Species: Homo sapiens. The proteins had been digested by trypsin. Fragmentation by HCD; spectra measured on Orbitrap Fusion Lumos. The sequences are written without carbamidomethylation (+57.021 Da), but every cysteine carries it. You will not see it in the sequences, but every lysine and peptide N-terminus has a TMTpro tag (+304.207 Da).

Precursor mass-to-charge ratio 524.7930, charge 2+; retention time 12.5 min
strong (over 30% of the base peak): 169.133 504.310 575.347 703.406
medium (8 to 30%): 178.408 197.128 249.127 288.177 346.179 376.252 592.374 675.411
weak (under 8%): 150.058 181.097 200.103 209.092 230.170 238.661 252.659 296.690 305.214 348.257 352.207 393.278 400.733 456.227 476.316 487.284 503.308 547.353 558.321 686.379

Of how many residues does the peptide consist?
Number of residues: 7.

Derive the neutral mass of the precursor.
(m/z − 1.00728) × 2 = 1047.571 Da.

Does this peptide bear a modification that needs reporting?
None.

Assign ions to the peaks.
{"y1 +M": 150.058, "y2 +V": 249.127, "y3 +P": 346.179, "b1 +A": 376.252, "b2 +Q": 504.310, "b3 +A": 575.347, "b4 +Q": 703.406, "y4-18": 456.227, "b2-17": 487.284, "b3-17": 558.321, "b4-17": 686.379, "a1": 348.257, "a2": 476.316, "a3": 547.353, "a4": 675.411, "int PV-28": 169.133, "int PV": 197.128, "int QA": 200.103, "cleaved tag": 305.214}

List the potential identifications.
{"AQAQPVM": "confident, 99%"}

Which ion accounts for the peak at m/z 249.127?
The ion observed at m/z 249.127 is y2. It represents the last 2 residues (VM), charge 1+.